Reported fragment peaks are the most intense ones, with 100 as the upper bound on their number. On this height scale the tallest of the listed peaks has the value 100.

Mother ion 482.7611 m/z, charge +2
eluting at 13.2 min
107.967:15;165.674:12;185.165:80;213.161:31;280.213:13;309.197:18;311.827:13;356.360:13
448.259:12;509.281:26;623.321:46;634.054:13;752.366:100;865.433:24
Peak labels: 309.197 y_3 +GAR(+6), 509.281 y_5 +AE, 623.321 y_6 +N, 752.366 y_7 +E, 865.433 y_8 +L, 213.161 b_2 +VL, 185.165 a_2
Best candidate: VLENAEGAR(+6) (confident)
PTMs: a heavy SILAC label on R9
Share of listed intensity explained: 78%
Bond coverage: 5 of 8
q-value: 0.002
Protein's organism: Homo sapiens
Order not shown by the fragments: A5-E6, G7-R9

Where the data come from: The sample material stems from Homo sapiens. The sample: strain: SNU-5; material: cells; health: stomach cancer; fraction: fraction 7. Proteins were subjected to digestion with trypsin. Acquired on Q Exactive with HCD.